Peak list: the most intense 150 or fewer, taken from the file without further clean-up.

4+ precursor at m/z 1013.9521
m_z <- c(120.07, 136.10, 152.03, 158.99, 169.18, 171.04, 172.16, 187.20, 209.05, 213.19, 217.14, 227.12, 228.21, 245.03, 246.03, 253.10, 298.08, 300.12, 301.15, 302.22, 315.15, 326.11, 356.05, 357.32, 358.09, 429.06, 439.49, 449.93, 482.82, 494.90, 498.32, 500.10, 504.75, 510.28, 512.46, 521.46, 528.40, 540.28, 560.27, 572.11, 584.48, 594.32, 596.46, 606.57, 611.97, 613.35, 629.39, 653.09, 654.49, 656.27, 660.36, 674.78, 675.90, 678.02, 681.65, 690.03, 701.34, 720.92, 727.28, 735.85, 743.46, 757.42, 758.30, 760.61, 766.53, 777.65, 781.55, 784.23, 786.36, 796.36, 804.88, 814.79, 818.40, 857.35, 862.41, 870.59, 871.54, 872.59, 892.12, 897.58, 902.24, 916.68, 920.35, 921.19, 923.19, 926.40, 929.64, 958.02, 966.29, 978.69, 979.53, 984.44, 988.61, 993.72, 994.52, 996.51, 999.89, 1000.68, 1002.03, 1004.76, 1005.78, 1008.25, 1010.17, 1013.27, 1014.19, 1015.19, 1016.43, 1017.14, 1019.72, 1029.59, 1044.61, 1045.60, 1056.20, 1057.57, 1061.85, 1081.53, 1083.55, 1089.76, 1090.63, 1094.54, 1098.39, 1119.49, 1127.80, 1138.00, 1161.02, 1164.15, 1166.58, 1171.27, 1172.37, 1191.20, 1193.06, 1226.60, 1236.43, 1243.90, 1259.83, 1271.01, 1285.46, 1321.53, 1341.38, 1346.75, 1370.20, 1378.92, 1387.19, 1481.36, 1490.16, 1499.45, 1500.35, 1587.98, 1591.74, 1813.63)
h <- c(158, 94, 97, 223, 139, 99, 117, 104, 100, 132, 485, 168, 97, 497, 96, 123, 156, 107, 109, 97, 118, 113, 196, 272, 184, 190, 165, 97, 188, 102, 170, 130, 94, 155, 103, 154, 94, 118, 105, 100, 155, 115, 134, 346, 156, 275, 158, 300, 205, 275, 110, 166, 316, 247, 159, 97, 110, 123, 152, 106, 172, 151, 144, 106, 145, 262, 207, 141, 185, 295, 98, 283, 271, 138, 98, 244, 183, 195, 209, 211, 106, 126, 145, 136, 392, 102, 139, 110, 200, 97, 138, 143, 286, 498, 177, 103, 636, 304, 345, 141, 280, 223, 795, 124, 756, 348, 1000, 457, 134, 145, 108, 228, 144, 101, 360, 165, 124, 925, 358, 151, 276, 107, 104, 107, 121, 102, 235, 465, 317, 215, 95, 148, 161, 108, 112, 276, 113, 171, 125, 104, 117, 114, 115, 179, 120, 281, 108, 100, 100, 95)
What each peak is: y5 613.35, y6 +F 760.61, y7 +H 897.58, y8 +F 1044.61, y15²⁺ 923.19, y17²⁺ +GE 1016.43, y18²⁺ +F 1089.76, y19²⁺ +Y 1171.27, y25³⁺ 999.89, y26²⁺ +W 1591.74, y26³⁺ 1061.85, b2 +ML 245.03, b6 629.39, b7 +N 743.46, b9 +QW 1057.57, b21²⁺ 1191.20, y4-H2O 498.32, b2-H2O 227.12, b5-H2O 540.28, a2 217.14, immonium F 120.07, immonium Y 136.10, immonium W 158.99
Best match: MLLAEANQWPEETAQYFGEGDEC(cam)HMAFHFPLMPR (99%)
Formula: C181H258N46O53S4
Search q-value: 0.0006
Protein's organism: Methylorubrum extorquens
Residues the ladder does not order: M1-L2, L3-A6, P10-Q15, G18-E19, G20-D21, E22-A26, P30-R34

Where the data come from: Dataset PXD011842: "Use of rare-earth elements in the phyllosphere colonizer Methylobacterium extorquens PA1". organism=Methylorubrum extorquens PA1. Sample details: strain: PA1; material: bacterial cells. Enzymatic digestion was performed using trypsin. Peptides were fragmented with HCD and the spectra were recorded on Orbitrap Fusion. Fragment tolerance: 0.5 m/z.